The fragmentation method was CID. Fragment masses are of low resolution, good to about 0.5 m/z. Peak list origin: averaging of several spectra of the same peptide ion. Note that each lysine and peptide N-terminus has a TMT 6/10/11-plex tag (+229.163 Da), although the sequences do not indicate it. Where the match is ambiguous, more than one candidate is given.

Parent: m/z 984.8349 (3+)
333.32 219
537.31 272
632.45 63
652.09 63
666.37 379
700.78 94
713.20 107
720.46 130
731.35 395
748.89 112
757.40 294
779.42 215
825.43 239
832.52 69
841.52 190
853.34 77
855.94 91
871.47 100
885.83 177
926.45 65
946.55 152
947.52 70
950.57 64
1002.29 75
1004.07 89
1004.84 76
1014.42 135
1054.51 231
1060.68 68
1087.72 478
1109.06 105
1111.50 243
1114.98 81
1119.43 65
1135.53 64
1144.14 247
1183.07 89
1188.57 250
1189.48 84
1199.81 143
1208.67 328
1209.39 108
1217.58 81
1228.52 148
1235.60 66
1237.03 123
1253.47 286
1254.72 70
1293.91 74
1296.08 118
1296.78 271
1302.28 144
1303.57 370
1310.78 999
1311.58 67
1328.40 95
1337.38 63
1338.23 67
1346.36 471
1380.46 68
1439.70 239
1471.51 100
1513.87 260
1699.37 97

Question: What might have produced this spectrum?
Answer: DLSSVSQNQDPISVAQQFLEGFASR
Confidence in the match: 0.99

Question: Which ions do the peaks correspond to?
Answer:
| m/z | ion |
|---|---|
| 333.32 | y3 |
| 537.31 | y5 |
| 632.45 | b4 |
| 666.37 | y6 |
| 720.46 | y13(2+) |
| 731.35 | b5 |
| 757.40 | b12(2+) |
| 779.42 | y7 |
| 825.43 | y15(2+) |
| 841.52 | b14-H2O(2+) |
| 885.83 | b15(2+) |
| 926.45 | y8 |
| 946.55 | b7 |
| 947.52 | b7 M+1 |
| 1004.07 | y18(2+) |
| 1014.42 | b17(2+) |
| 1054.51 | y9 |
| 1060.68 | b8 |
| 1087.72 | b18(2+) |
| 1111.50 | y20(2+) |
| 1144.14 | b19(2+) |
| 1188.57 | b9 |
| 1189.48 | b9 M+1 |
| 1199.81 | b20-H2O(2+) |
| 1208.67 | b20(2+) |
| 1235.60 | y11-H2O |
| 1237.03 | b21(2+) |
| 1253.47 | y11 |
| 1303.57 | b10 |
| 1310.78 | b22(2+) |
| 1337.38 | b23-H2O(2+) |
| 1346.36 | b23(2+) |
| 1439.70 | y13 |
| 1513.87 | b12 |

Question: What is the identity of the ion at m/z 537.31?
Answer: Peak m/z 537.31 -> y5: the last 5 residues (GFASR), charge 1+.

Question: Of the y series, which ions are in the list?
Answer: y3, y5, y6, y7, y8, y9, y11, y13, y15, y18 and y20.